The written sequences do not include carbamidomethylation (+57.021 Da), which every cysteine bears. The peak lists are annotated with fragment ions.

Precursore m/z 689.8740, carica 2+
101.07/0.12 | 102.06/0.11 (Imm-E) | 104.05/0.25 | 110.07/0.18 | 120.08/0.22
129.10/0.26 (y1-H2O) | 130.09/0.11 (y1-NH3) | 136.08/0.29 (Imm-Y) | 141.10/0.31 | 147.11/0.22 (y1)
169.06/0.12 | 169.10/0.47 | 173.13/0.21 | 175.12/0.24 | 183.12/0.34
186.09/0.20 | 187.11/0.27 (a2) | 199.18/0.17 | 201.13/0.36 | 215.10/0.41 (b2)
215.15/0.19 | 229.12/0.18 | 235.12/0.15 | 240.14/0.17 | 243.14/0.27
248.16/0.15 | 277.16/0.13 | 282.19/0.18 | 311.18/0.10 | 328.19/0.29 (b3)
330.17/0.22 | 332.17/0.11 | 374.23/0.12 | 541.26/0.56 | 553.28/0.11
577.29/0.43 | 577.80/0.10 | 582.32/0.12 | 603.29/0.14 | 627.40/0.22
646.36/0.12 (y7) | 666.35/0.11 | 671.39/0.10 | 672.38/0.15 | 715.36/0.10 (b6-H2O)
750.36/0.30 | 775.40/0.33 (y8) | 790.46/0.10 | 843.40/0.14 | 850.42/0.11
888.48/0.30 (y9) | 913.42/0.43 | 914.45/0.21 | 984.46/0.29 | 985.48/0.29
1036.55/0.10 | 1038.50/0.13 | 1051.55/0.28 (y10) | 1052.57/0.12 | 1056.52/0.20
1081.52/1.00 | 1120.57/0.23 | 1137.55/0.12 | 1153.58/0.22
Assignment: DVIYIEANSGAVK (99%)
PTMs: none
Share of listed intensity explained: 22%
Cleavages seen: 6 of 12
Source protein: RuvB-like 1 (RUVBL1, Q9Y265)
Organism: Homo sapiens
Termini: one end was not made by the enzyme

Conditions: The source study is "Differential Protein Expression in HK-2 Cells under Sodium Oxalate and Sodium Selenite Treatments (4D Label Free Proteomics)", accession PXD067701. Derived from Homo sapiens. The sample was digested using trypsin. Acquisition: HCD on Q Exactive.